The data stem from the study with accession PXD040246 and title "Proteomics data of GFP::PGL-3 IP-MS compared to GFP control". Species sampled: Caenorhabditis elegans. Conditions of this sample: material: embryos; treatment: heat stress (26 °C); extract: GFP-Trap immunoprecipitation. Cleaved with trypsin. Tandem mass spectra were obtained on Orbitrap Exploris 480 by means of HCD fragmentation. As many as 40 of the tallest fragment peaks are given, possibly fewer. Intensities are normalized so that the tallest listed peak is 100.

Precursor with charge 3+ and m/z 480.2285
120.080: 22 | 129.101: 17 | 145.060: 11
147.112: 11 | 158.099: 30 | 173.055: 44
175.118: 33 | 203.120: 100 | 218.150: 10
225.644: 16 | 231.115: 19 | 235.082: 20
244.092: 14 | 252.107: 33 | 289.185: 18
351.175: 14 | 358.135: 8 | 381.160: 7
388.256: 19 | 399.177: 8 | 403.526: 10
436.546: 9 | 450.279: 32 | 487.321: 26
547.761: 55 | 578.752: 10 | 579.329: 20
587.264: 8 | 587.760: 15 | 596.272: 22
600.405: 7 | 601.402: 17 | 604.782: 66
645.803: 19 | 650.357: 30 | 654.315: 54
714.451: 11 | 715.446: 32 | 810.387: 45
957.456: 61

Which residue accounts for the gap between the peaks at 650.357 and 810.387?
Spacing 160.030 -> cysteine (C) with carbamidomethylation, residue mass 160.031.

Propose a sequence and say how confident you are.
1. MVNHFC(+57.02)AEFKR, 0.99

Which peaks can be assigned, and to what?
a2 at 203.120, y9++ at 604.782, y7 at 957.456, y8++ at 547.761, y10++ at 654.315, y6 at 810.387, y1 at 175.118, int. NH at 252.107, y3 at 450.279, y5 at 650.357, immonium F at 120.080, y9-NH3++ at 596.272, b2 at 231.115, y10-NH3++ at 645.803, y3++ at 225.644, int. VNH at 351.175, y9+++ at 403.526, y10+++ at 436.546, int. NHF at 399.177